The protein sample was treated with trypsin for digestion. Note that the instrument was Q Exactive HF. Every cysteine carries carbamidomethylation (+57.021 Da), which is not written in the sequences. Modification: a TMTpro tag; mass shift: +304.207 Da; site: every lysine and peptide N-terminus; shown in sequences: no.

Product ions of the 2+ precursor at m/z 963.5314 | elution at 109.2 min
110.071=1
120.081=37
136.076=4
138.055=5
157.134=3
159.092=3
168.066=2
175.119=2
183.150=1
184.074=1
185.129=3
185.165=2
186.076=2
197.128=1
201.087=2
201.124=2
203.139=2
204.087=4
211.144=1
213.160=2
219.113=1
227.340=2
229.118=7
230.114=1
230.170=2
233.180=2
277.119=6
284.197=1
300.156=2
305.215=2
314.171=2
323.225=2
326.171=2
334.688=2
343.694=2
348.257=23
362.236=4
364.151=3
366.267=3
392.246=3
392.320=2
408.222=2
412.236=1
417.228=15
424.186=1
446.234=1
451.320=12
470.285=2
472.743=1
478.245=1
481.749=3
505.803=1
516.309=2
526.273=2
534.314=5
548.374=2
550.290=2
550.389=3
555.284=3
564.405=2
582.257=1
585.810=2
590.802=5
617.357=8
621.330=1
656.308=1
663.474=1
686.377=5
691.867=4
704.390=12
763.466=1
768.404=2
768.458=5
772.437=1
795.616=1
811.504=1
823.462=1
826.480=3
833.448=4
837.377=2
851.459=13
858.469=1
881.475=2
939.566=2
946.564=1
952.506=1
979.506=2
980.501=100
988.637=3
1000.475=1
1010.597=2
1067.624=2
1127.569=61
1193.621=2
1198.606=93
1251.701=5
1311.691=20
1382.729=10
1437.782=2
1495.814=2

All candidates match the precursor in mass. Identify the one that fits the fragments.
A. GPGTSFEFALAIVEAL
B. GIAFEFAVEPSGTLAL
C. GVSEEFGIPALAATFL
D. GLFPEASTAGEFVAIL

Final answer: A, GPGTSFEFALAIVEAL. The number of matched b and y ions is 13 for A, 2 for B, 1 for C and 1 for D.

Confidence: almost certain, 99%
Peak labels: 980.501 b7 | 1198.606 b9 | 1127.569 b8 | 120.081 imm F | 1311.691 b10 | 851.459 b6 | 704.390 b5 | 1382.729 b11 | 617.357 b4 | 229.118 internal VE | 277.119 internal FE | 686.377 b5-H2O | 833.448 b6-H2O | 362.236 b1 | 364.151 internal SFE | 185.129 y2-H2O | 185.165 internal IV-CO | 213.160 internal IV | 203.139 y2 | 305.215 tag ion | 201.124 internal VE-CO | 201.087 internal EA | 300.156 internal VEA | 1495.814 b12 | 516.309 b3 | 314.171 y3-H2O | 219.113 internal FA | 952.506 a7 | 823.462 a6 | 284.197 internal AIV | 424.186 internal FEF | 946.564 y9